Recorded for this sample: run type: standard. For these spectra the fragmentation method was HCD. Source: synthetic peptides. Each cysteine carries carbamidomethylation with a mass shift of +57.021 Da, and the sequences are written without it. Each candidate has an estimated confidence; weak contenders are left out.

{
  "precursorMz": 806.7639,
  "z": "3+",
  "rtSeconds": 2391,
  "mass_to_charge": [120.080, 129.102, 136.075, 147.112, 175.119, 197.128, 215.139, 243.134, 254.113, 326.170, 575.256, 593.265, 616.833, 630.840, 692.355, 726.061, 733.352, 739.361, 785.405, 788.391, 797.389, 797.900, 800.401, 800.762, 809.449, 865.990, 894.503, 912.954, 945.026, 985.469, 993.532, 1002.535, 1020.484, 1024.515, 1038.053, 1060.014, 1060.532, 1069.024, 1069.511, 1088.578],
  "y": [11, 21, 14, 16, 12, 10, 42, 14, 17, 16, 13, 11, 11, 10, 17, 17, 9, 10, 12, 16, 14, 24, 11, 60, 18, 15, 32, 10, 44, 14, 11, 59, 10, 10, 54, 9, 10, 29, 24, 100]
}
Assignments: 129.102 (y1-H2O) | 136.075 (immonium Y) | 147.112 (y1) | 215.139 (a2) | 243.134 (b2) | 326.170 (b3-H2O) | 726.061 (y20^3+) | 800.762 (precursor-H2O^3+) | 809.449 (y14^2+) | 865.990 (y15^2+) | 894.503 (y16^2+) | 945.026 (y17^2+) | 993.532 (y18-H2O^2+) | 1002.535 (y18^2+) | 1038.053 (y19^2+) | 1088.578 (y20^2+)
Ranked matches:
#1 ELTADTGLYLAARPGRCAELLK, 90%
Chemical formula: C105H176N30O33S
Mass error: -1.6 ppm
Bonds covered: 8 of 21
Precursor neutral mass: 2417.270 Da
Order not fixed by the main ion series: E1-L2, Y9-L21